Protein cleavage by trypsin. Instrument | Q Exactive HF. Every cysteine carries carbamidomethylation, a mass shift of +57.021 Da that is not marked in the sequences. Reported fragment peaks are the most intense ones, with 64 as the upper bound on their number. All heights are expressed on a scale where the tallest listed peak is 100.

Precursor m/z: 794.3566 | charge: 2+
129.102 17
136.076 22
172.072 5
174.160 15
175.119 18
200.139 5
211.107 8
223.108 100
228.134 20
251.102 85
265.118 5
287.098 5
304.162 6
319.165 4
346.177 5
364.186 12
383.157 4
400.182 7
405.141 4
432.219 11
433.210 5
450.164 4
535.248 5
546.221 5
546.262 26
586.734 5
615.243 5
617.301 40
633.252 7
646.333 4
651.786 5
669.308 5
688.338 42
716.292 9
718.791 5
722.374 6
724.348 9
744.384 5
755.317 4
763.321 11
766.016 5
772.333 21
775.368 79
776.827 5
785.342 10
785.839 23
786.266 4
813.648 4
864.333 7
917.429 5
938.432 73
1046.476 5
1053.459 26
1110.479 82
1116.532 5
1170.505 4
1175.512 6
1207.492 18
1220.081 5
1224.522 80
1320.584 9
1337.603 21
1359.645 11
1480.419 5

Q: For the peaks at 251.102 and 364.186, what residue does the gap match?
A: The gap equals 113.084 and corresponds to leucine or isoleucine (L/I), which has a residue mass of 113.084.

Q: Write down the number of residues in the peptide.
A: Residues: 14.

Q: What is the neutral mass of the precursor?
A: It comes to 1586.699 Da, via (m/z − 1.00728) × 2.

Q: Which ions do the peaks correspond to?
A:
y1	175.119
y2	304.162
y3	432.219
y4	546.262
y5	617.301
y6	688.338
y7	775.368
y8	938.432
y9	1053.459
y10	1110.479
y11	1224.522
y12	1337.603
y12^2	669.308
b2	251.102
b3	364.186
b5	535.248
y11-17	1207.492
y12-17	1320.584
b3-18	346.177
b6-17	633.252
a2	223.108
p-18^2	785.342
p-17^2	785.839
internal-NG	172.072
internal-LN-28	200.139
internal-LN	228.134
internal-NGD	287.098
internal-LNGD	400.182
internal-NGDY	450.164
immonium Y	136.076

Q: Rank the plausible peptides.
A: SYLNGDYSAANQER
Assignment confidence: 0.99
Next best: nothing close